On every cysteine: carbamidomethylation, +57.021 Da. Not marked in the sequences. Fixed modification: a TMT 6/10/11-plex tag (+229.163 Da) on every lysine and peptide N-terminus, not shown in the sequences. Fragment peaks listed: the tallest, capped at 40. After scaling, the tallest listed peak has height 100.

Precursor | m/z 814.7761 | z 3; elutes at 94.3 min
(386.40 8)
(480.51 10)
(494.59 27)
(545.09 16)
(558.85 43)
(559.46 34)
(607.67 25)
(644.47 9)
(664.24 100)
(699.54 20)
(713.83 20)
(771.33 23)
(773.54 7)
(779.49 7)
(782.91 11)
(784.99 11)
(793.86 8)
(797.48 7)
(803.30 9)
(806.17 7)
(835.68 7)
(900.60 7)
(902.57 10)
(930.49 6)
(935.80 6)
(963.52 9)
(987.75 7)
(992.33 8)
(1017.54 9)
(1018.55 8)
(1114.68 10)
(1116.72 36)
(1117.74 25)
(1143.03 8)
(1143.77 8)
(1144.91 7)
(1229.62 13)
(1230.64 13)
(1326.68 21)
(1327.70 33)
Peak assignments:
| m/z | ion |
|---|---|
| 386.40 | b3++ |
| 494.59 | b5++ |
| 558.85 | b6++ |
| 559.46 | a1 |
| 607.67 | b7++ |
| 644.47 | y6 |
| 664.24 | y12++ |
| 713.83 | b9++ |
| 771.33 | b10++ |
| 773.54 | y7 |
| 835.68 | b11++ |
| 902.57 | y8 |
| 935.80 | b13++ |
| 987.75 | b5 |
| 992.33 | b14++ |
| 1017.54 | y9 |
| 1116.72 | b6 |
| 1117.74 | b6 iso1 |
| 1229.62 | y11 |
| 1326.68 | y12 |
Best match: KLASEEPPDDEEALATIR
Match confidence: 99%
Modifications: only the fixed ones
Monoisotopic mass: 2441.3055 Da
Precursor error: +0.4 ppm
Cleavages seen: 10 of 17
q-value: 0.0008
Organism: Homo sapiens
Precursor neutral mass: 2441.306 Da
Residues whose order the peaks leave open: K1-A3, S4-E5, P8-D9, A15-R18

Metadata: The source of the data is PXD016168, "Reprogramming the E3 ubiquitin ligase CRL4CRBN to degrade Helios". The sample material stems from Homo sapiens. Digestion enzyme: trypsin. Setup: Orbitrap Fusion Lumos, CID. Fragment m/z values are accurate only to about 0.5.